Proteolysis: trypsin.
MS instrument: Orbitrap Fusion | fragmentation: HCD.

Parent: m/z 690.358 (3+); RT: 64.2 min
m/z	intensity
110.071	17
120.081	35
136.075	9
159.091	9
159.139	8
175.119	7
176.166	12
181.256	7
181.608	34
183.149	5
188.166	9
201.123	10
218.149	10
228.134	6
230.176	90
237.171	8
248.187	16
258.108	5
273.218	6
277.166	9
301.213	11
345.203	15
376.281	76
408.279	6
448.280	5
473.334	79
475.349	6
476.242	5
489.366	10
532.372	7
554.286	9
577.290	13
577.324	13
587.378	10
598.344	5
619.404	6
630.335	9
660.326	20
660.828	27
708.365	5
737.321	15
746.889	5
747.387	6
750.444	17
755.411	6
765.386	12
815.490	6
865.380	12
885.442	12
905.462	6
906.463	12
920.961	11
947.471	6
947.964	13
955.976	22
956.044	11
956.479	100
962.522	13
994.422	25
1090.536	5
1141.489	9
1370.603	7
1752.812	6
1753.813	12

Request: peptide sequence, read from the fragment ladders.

A neutral mass of 2068.052 Da follows from the precursor at m/z 690.358 with charge 3+.

y-ion ladder, read starting at the C-terminus, from H2O plus a proton (19.018):
y1 376.281: +357.263 = K(+229.16)
y2 473.334: +97.053 = P
y3 587.378: +114.044 = N
y5 815.490: +228.112 = a gap that may be D + L/I, or E + V, or M + P (this step gives no order)
Last y -> MH+ (whole peptide): 1253.57 = residues left unassigned

b ions read from the N-terminal end; the starting point is a proton (1.007):
b1 345.203: +344.196 = D with the terminal +229.16
b2 476.242: +131.039 = M
b3 577.290: +101.048 = T
b4 737.321: +160.031 = C(+57.02)
b5 865.380: +128.059 = Q
b6 994.422: +129.042 = E
b7 1141.489: +147.067 = F

From b 1141.489, y 815.490 and the neutral mass: 113.09 = L/I

That gives [TMT6plex]-DMTC[Carbamidomethyl]QEFL(228.112 Da)NPK[TMT6plex]; these steps do not settle the rest. I and L are not distinguished.

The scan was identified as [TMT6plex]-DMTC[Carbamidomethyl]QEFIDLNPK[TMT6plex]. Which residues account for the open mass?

- DL: calculated 228.111, observed 228.112
The peptide's calculated mass is 2068.037 Da.

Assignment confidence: firm
Peak assignments:
m/z 473.33: y2
m/z 376.28: y1
m/z 120.08: imm(F)
m/z 994.42: b6
m/z 345.20: b1
m/z 737.32: b4
m/z 577.29: b3
m/z 865.38: b5
m/z 587.38: y3
m/z 1141.49: b7
m/z 237.17: y2 2+
m/z 747.39: y10 2+ M+1
m/z 815.49: y5
m/z 476.24: b2
m/z 746.89: y10 2+